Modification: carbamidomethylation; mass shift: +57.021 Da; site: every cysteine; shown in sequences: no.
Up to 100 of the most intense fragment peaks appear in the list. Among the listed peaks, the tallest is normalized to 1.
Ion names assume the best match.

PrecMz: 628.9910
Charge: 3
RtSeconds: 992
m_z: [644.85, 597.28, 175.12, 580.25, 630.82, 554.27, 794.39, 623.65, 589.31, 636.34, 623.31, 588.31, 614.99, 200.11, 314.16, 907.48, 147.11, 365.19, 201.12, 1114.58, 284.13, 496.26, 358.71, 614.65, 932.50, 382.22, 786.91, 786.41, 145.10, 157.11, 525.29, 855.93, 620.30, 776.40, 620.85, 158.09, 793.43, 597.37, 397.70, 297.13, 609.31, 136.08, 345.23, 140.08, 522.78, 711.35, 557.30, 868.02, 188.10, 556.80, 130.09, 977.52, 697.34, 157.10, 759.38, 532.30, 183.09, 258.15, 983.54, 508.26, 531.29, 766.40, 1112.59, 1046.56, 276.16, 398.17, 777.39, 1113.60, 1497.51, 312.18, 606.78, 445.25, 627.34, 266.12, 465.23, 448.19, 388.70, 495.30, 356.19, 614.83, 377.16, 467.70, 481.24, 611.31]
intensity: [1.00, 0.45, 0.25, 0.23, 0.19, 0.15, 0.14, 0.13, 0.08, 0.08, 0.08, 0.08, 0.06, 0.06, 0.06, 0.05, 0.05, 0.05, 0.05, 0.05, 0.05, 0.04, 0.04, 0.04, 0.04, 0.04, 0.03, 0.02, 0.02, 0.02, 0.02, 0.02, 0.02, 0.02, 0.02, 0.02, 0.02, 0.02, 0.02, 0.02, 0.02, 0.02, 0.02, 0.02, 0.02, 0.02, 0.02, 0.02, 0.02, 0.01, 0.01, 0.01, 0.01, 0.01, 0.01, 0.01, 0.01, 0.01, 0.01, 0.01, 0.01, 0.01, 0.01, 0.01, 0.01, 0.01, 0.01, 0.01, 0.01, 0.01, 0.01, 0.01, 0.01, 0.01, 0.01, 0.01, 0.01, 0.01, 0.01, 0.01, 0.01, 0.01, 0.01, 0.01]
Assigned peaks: 175.12 -> y1 +R, 312.18 -> y2 +H, 496.26 -> y4 +PS, 697.34 -> y6 +SN, 794.39 -> y7 +P, 397.70 -> y7(2+), 907.48 -> y8 +I, 532.30 -> y9(2+) +R, 644.85 -> y11(2+) +PQ, 786.41 -> y14(2+) +PAD, 200.11 -> b1 +(carb)-R, 314.16 -> b2 +N, 597.28 -> b5 +PAD, 855.93 -> b15(2+), 157.11 -> y1-18, 158.09 -> y1-17, 1046.56 -> y9-17, 636.34 -> y11-17(2+), 297.13 -> b2-17, 465.23 -> b4-17, 580.25 -> b5-17, 623.31 -> precursor-17(3+), 284.13 -> int PAD, 382.22 -> int PQR, 398.17 -> int NPAD, 495.30 -> int PQRI, 623.65 -> precursor-17(3+) isotope, 786.91 -> y14(2+) isotope
Best hit: (carb)-RNPADPQRIPSNPSHR, firm, 99%
Modified residues: carbamylation on the N-terminus
Chemical formula: C77H125N31O25
Calculated monoisotopic mass: 1883.9463 Da
Mass error: +2.6 ppm
Matched intensity: 66%
Source protein: EGF-containing fibulin-like extracellular matrix protein 1 (EFEMP1, Q12805)
Residues the ladder does not order: P3-D5, P6-Q7, S11-N12, P13-S14

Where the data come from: Biological source: Homo sapiens. Recorded for this sample: material: lung tissue; clinical group: adjacent non-tumor lung; method: label-free LC-MS/MS, Q Exactive, basic reversed-phase fractionation; fraction: bRPLC fraction 09. The proteins were cleaved with trypsin. Precursor fragmentation: HCD.